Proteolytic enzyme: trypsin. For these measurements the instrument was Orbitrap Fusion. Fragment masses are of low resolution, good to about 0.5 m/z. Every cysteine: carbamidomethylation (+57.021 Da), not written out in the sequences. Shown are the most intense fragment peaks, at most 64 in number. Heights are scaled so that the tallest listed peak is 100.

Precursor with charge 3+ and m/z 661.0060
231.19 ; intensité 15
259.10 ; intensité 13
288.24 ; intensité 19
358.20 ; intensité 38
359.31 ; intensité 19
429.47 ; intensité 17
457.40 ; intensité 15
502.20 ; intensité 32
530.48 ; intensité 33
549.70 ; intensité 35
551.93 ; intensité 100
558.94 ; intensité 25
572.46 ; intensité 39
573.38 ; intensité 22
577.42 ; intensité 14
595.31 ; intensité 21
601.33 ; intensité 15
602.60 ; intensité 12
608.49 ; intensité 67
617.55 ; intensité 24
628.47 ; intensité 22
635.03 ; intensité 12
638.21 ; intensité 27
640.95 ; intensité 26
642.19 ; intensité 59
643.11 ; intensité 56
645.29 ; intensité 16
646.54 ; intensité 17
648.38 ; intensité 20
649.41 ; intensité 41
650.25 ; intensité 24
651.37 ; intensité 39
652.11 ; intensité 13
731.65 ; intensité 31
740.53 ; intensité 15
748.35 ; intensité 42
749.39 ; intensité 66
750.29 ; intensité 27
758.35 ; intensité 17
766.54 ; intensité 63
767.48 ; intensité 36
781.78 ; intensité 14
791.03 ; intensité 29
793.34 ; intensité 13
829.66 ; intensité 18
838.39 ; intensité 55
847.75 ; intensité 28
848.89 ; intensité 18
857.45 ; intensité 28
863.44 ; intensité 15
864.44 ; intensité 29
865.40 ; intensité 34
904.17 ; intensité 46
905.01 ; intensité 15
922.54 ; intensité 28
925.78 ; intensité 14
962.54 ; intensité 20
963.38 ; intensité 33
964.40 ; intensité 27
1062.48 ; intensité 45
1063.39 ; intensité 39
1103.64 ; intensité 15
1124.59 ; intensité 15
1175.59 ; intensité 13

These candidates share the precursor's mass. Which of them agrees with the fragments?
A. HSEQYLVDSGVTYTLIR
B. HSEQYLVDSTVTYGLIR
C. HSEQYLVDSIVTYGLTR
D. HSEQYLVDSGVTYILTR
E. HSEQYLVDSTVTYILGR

Option A. Per candidate, the matched b and y ions number 18 for A, 12 for B, 9 for C, 15 for D and 9 for E.

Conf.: 99%
Assignments:
288.24 y2
429.47 b7^2
502.20 y4
530.48 b9^2
558.94 b10^2
608.49 b11^2
645.29 b5
648.38 y5-17
740.53 b13^2
758.35 b6
766.54 y6
767.48 y6 isotope
781.78 b14-18^2
791.03 b14^2
847.75 b15^2
857.45 b7
865.40 y7
904.17 b16^2
922.54 y8 or y16^2
1124.59 y10